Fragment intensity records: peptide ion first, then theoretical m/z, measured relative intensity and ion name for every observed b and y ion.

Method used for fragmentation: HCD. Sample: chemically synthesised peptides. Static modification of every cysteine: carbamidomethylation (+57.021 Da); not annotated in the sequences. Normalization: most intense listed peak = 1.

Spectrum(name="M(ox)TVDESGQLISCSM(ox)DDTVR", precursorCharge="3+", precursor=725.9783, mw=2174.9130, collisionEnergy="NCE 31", peakList=[(175.119, 0.73, "y_1"), (249.090, 0.43, "b_2"), (274.187, 0.08, "y_2"), (348.159, 0.26, "b_3"), (375.235, 0.24, "y_3"), (420.182, 0.14, "y_7^2"), (463.186, 0.21, "b_4"), (490.262, 0.24, "y_4"), (592.228, 0.31, "b_5"), (605.289, 0.27, "y_5"), (679.260, 0.18, "b_6"), (736.282, 0.04, "b_7"), (752.324, 0.29, "y_6"), (839.356, 0.69, "y_7"), (864.340, 1.00, "b_8"), (977.424, 0.38, "b_9"), (999.387, 0.09, "y_8"), (1014.946, 0.02, "y_18^2"), (1177.541, 0.01, "b_11")])

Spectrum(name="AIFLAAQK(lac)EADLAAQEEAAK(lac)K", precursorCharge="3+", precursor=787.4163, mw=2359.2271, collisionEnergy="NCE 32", peakList=[(147.113, 0.83, "y_1"), (185.128, 1.00, "b_2"), (332.197, 0.77, "b_3"), (347.229, 0.50, "y_2"), (374.198, 0.09, "y_6^2"), (418.266, 0.34, "y_3"), (438.227, 0.10, "y_7^2"), (445.281, 0.30, "b_4"), (473.746, 0.11, "y_8^2"), (489.303, 0.61, "y_4"), (516.318, 0.43, "b_5"), (587.355, 0.44, "b_6"), (618.346, 0.84, "y_5"), (623.320, 0.04, "y_11^2"), (707.882, 0.03, "b_13^2"), (715.414, 0.23, "b_7"), (723.360, 0.06, "y_13^2"), (747.388, 0.45, "y_6"), (823.418, 0.02, "y_14^2"), (875.447, 0.55, "y_7"), (915.530, 0.22, "b_8"), (936.473, 0.29, "b_17^2"), (946.484, 0.94, "y_8"), (1007.510, 0.09, "b_19^2"), (1017.521, 0.34, "y_9"), (1044.572, 0.12, "b_9"), (1130.605, 0.05, "y_10"), (1230.636, 0.32, "b_11"), (1245.632, 0.08, "y_11"), (1343.721, 0.02, "b_12"), (1414.758, 0.10, "b_13"), (1445.712, 0.21, "y_13")])

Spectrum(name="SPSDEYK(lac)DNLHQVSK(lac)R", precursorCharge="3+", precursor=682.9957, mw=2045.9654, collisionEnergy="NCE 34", peakList=[(175.119, 0.74, "y_1"), (185.092, 0.56, "b_2"), (272.124, 0.08, "b_3"), (375.235, 0.06, "y_2"), (387.151, 0.16, "b_4"), (413.730, 0.31, "y_6^2"), (462.267, 0.52, "y_3"), (470.272, 0.09, "y_7^2"), (516.194, 0.11, "b_5"), (527.294, 0.19, "y_8^2"), (561.336, 0.53, "y_4"), (584.807, 0.25, "y_9^2"), (611.267, 0.08, "b_10^2"), (679.257, 0.05, "b_6"), (684.865, 0.47, "y_10^2"), (689.394, 0.96, "y_5"), (766.397, 0.52, "y_11^2"), (826.453, 1.00, "y_6"), (830.918, 0.22, "y_12^2"), (888.432, 0.46, "y_13^2"), (931.948, 0.78, "y_14^2"), (936.934, 0.04, "b_15^2"), (939.537, 0.20, "y_7"), (980.474, 0.04, "y_15^2"), (1053.580, 0.25, "y_8"), (1168.607, 0.45, "y_9"), (1368.723, 0.15, "y_10")])

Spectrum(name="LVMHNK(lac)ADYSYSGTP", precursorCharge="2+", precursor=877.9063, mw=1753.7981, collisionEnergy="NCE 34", peakList=[(116.071, 1.00, "y_1"), (213.160, 0.18, "b_2"), (217.118, 0.34, "y_2"), (481.259, 0.24, "b_4"), (491.245, 0.27, "b_8^2"), (572.776, 0.12, "b_9^2"), (595.302, 0.29, "b_5"), (741.340, 0.08, "b_12^2"), (795.418, 0.58, "b_6"), (866.455, 0.53, "b_7"), (981.482, 1.00, "b_8"), (1144.546, 0.52, "b_9"), (1231.578, 0.41, "b_10")])

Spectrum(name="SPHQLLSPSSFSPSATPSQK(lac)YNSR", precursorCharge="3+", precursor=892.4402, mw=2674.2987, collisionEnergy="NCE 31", peakList=[(175.119, 0.11, "y_1"), (185.092, 0.17, "b_2"), (262.151, 0.11, "y_2"), (322.151, 0.02, "b_3"), (338.692, 0.01, "b_6^2"), (376.194, 0.20, "y_3"), (430.735, 0.01, "b_8^2"), (434.220, 0.04, "y_6^2"), (450.210, 0.05, "b_4"), (477.736, 0.03, "y_7^2"), (517.767, 0.09, "b_10^2"), (526.262, 0.43, "y_8^2"), (539.257, 0.10, "y_4"), (563.294, 0.09, "b_5"), (576.786, 0.11, "y_9^2"), (591.301, 0.05, "b_11^2"), (612.304, 0.01, "y_10^2"), (634.817, 0.08, "b_12^2"), (676.378, 0.20, "b_6"), (683.344, 0.04, "b_13^2"), (704.347, 0.27, "y_12^2"), (739.373, 0.06, "y_5"), (747.863, 0.02, "y_13^2"), (762.378, 0.02, "b_15^2"), (763.410, 0.22, "b_7"), (812.902, 0.01, "b_16^2"), (867.432, 0.05, "y_6"), (904.944, 0.02, "b_18^2"), (908.429, 0.01, "y_16^2"), (947.495, 0.02, "b_9"), (954.464, 0.06, "y_7"), (1000.471, 0.02, "y_18^2"), (1034.526, 0.05, "b_10"), (1051.517, 1.00, "y_8"), (1150.563, 0.01, "b_21^2"), (1152.564, 0.18, "y_9"), (1177.585, 0.01, "y_21^2"), (1181.595, 0.13, "b_11"), (1207.585, 0.01, "b_22^2"), (1223.601, 0.10, "y_10"), (1268.627, 0.12, "b_12"), (1310.634, 0.11, "y_11"), (1407.686, 0.18, "y_12"), (1494.718, 0.04, "y_13"), (1523.749, 0.01, "b_15")])

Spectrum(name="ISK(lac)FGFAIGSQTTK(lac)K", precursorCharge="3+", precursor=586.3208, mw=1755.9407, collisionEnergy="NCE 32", peakList=[(147.113, 0.92, "y_1"), (201.123, 0.34, "b_2"), (224.642, 0.02, "y_3^2"), (275.166, 0.04, "y_4^2"), (303.168, 0.04, "b_5^2"), (339.195, 0.15, "y_5^2"), (347.229, 0.32, "y_2"), (382.711, 0.05, "y_6^2"), (401.239, 0.44, "b_3"), (411.222, 0.09, "y_7^2"), (412.221, 0.06, "b_7^2"), (448.277, 0.28, "y_3"), (467.764, 0.07, "y_8^2"), (503.282, 0.07, "y_9^2"), (549.324, 0.31, "y_4"), (604.819, 0.02, "b_11^2"), (605.327, 0.12, "y_11^2"), (605.329, 0.12, "b_5"), (677.383, 0.16, "y_5"), (752.398, 0.08, "b_6"), (764.415, 0.24, "y_6"), (821.436, 1.00, "y_7"), (822.436, 0.39, "y_14^2"), (823.435, 0.46, "b_7"), (934.520, 0.11, "y_8"), (936.519, 0.03, "b_8"), (1005.557, 0.04, "y_9"), (1209.647, 0.03, "y_11")])

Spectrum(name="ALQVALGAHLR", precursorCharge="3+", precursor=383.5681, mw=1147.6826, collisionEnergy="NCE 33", peakList=[(175.119, 0.83, "y_1"), (185.128, 0.15, "b_2"), (213.135, 0.09, "y_3^2"), (248.653, 0.06, "y_4^2"), (277.164, 0.20, "y_5^2"), (288.203, 0.19, "y_2"), (333.706, 0.20, "y_6^2"), (425.262, 0.17, "y_3"), (496.299, 0.12, "y_4"), (553.320, 1.00, "y_5"), (666.405, 0.35, "y_6"), (737.442, 0.69, "y_7")])

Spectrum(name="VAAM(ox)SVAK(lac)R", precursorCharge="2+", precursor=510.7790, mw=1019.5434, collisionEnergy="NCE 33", peakList=[(171.113, 0.42, "b_2"), (175.119, 0.14, "y_1"), (242.150, 0.20, "b_3"), (375.235, 0.09, "y_2"), (389.185, 0.04, "b_4"), (390.208, 0.12, "y_6^2"), (425.726, 0.09, "y_7^2"), (446.272, 0.39, "y_3"), (461.245, 0.03, "y_8^2"), (476.217, 0.03, "b_5"), (545.341, 0.24, "y_4"), (632.373, 1.00, "y_5"), (779.408, 0.26, "y_6"), (850.445, 0.34, "y_7"), (921.482, 0.17, "y_8")])

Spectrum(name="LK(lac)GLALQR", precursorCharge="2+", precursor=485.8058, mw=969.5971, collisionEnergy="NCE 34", peakList=[(175.119, 0.12, "y_1"), (303.178, 0.03, "y_2"), (314.207, 0.10, "b_2"), (371.229, 0.10, "b_3"), (416.262, 0.05, "y_3"), (429.264, 0.06, "y_7^2"), (487.299, 0.13, "y_4"), (555.350, 0.01, "b_5"), (600.383, 0.10, "y_5"), (657.404, 1.00, "y_6"), (857.520, 0.21, "y_7")])

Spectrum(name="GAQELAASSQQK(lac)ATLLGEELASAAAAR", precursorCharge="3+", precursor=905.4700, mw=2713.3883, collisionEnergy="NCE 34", peakList=[(175.119, 0.97, "y_1"), (257.124, 0.14, "b_3"), (317.193, 0.12, "y_3"), (386.167, 0.18, "b_4"), (388.230, 0.11, "y_4"), (459.267, 0.18, "y_5"), (499.251, 0.14, "b_5"), (546.299, 0.35, "y_6"), (570.288, 0.17, "b_6"), (617.337, 0.42, "y_7"), (641.325, 0.15, "b_7"), (730.421, 0.28, "y_8"), (859.463, 0.24, "y_9"), (988.506, 0.25, "y_10"), (1045.527, 1.00, "y_11"), (1158.611, 0.47, "y_12"), (1271.695, 0.12, "y_13"), (1372.743, 0.12, "y_14"), (1443.780, 0.17, "y_15")])

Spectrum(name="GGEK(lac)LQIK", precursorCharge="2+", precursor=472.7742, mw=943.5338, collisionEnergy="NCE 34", peakList=[(115.050, 0.20, "b_2"), (147.113, 0.87, "y_1"), (244.093, 0.09, "b_3"), (260.197, 1.00, "y_2"), (351.231, 0.06, "y_5^2"), (388.255, 0.21, "y_3"), (444.209, 0.15, "b_4"), (444.263, 0.01, "y_7^2"), (501.340, 0.62, "y_4"), (557.293, 0.04, "b_5"), (701.456, 0.52, "y_5"), (830.498, 0.15, "y_6")])

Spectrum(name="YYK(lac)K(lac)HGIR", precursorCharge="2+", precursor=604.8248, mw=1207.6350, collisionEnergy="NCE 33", peakList=[(175.119, 0.18, "y_1"), (241.645, 0.01, "y_4^2"), (288.203, 0.04, "y_2"), (327.134, 0.07, "b_2"), (341.703, 0.03, "y_5^2"), (345.224, 0.38, "y_3"), (364.187, 0.06, "b_4^2"), (441.761, 0.36, "y_6^2"), (461.227, 0.01, "b_6^2"), (482.283, 0.58, "y_4"), (523.293, 0.53, "y_7^2"), (527.250, 0.25, "b_3"), (682.399, 0.75, "y_5"), (727.366, 0.03, "b_4"), (864.425, 0.04, "b_5"), (882.516, 1.00, "y_6"), (921.446, 0.04, "b_6"), (1034.531, 0.03, "b_7"), (1045.579, 0.26, "y_7")])

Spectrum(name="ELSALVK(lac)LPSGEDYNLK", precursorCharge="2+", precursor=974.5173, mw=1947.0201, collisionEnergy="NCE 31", peakList=[(147.113, 0.06, "y_1"), (243.134, 0.08, "b_2"), (260.197, 0.04, "y_2"), (330.166, 0.10, "b_3"), (374.240, 0.07, "y_3"), (401.203, 0.22, "b_4"), (512.308, 0.01, "b_9^2"), (514.287, 0.18, "b_5"), (537.303, 0.16, "y_4"), (568.285, 0.02, "y_10^2"), (613.356, 0.09, "b_6"), (652.330, 0.08, "y_5"), (813.472, 0.08, "b_7"), (838.394, 0.08, "y_7"), (901.465, 0.01, "b_16^2"), (925.426, 0.07, "y_8"), (926.556, 0.02, "b_8"), (1022.479, 1.00, "y_9"), (1135.563, 0.27, "y_10"), (1335.679, 0.22, "y_11"), (1434.747, 0.13, "y_12"), (1547.832, 0.03, "y_13"), (1618.869, 0.01, "y_14")])

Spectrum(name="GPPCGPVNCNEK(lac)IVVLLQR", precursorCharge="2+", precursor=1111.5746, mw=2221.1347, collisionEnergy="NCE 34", peakList=[(155.081, 1.00, "b_2"), (175.119, 0.48, "y_1"), (252.134, 0.19, "b_3"), (303.178, 0.20, "y_2"), (412.165, 0.13, "b_4"), (416.262, 0.35, "y_3"), (469.186, 0.27, "b_5"), (529.346, 0.61, "y_4"), (628.414, 0.47, "y_5"), (665.308, 0.11, "b_7"), (727.482, 0.49, "y_6"), (779.350, 0.03, "b_8"), (840.567, 0.33, "y_7"), (1040.683, 0.37, "y_8"), (1169.725, 0.20, "y_9"), (1283.768, 0.31, "y_10"), (1810.984, 0.30, "y_15")])